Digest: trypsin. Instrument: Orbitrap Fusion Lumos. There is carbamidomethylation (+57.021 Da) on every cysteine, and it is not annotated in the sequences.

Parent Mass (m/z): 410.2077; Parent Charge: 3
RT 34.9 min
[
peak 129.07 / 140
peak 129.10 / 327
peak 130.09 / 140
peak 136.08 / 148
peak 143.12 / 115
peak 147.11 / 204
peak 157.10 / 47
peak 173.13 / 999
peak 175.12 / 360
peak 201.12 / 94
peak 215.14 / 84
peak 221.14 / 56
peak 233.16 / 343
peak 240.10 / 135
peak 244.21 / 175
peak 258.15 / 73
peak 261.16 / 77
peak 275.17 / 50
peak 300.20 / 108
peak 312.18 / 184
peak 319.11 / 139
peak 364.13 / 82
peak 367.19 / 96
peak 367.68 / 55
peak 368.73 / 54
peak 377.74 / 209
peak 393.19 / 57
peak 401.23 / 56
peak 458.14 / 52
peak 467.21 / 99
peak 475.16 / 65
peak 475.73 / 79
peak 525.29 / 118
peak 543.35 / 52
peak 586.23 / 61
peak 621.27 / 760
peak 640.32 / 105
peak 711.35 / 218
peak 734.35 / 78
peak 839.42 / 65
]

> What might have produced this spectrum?
FLEQADNVHR, 0.99

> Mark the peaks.
175.12: y1, 312.18: y2, 525.29: y4, 640.32: y5, 711.35: y6, 839.42: y7, 261.16: b2, 475.73: y8-H2O^2+, 233.16: a2